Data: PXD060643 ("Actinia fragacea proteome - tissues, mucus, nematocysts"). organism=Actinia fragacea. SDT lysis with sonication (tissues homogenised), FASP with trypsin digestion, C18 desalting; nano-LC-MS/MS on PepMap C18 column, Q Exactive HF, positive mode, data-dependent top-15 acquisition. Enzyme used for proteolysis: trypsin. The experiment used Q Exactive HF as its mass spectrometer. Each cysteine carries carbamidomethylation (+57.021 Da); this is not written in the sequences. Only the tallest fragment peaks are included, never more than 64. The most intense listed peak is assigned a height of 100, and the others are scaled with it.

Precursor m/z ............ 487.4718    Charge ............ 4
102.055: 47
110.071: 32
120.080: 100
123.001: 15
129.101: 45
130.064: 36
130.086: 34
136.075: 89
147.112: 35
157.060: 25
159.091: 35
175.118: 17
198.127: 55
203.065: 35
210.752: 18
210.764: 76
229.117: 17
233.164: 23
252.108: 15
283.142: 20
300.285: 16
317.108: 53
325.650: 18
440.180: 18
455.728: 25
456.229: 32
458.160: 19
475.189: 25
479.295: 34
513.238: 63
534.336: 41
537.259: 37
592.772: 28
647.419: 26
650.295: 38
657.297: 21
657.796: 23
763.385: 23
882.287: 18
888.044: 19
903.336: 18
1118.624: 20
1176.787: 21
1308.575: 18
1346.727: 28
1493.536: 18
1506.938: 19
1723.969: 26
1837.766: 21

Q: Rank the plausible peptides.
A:
- SDNWLEEYFLHHNDK, confident

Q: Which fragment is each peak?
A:
immonium E	102.055
immonium H	110.071
immonium F	120.080
y1-H2O	129.101
y1-NH3	130.086
immonium Y	136.075
y1	147.112
immonium W	159.091
b2	203.065
HN internal	252.108
b3	317.108
y5²⁺	325.650
EYF internal	440.180
y7²⁺	455.728
y4	513.238
y8²⁺	537.259
y9-H2O²⁺	592.772
y5	650.295
y10-H2O²⁺	657.297
y10-H2O²⁺ iso1	657.796
y6	763.385

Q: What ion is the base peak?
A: The ion observed at m/z 120.080 is immonium F. It represents the immonium ion of phenylalanine.

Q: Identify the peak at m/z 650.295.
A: Peak at m/z 650.295, assigned y5: the last 5 residues (HHNDK), charge 1+.